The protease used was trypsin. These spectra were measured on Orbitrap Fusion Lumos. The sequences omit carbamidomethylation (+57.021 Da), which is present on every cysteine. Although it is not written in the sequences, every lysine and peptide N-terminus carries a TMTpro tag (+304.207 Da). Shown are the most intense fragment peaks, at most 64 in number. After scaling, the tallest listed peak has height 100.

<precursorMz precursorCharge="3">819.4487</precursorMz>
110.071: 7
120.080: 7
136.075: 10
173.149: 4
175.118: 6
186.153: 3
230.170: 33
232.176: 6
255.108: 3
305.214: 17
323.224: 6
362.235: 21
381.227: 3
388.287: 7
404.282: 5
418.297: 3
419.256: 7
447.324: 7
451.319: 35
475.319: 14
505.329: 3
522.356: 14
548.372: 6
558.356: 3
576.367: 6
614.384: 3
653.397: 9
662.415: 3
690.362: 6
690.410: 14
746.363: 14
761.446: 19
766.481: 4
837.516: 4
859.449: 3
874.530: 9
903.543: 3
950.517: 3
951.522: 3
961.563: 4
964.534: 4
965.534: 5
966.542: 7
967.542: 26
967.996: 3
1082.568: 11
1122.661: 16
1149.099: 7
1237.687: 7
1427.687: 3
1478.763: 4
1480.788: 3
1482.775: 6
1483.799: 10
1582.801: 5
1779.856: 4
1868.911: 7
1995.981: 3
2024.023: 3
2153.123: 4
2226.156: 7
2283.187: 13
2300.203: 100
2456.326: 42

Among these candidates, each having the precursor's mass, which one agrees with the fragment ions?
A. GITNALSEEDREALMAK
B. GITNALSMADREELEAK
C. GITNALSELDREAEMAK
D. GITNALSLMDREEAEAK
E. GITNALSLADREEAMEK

(A)
Matched b and y ion counts: 16 for A, 11 for B, 12 for C, 11 for D and 9 for E.

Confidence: 0.99
Peaks accounted for: 305.214 = whole tag; 362.235 = b1; 447.324 = a2; 451.319 = y1; 475.319 = b2; 505.329 = y2-NH3; 522.356 = y2; 548.372 = a3; 558.356 = b3-H2O; 576.367 = b3; 653.397 = y3; 662.415 = a4; 690.410 = b4; 761.446 = b5; 766.481 = y4; 837.516 = y5; 874.530 = b6; 961.563 = b7; 967.996 = b15 2+; 1122.661 = y7; 1237.687 = y8; 1582.801 = y11; 2456.326 = prec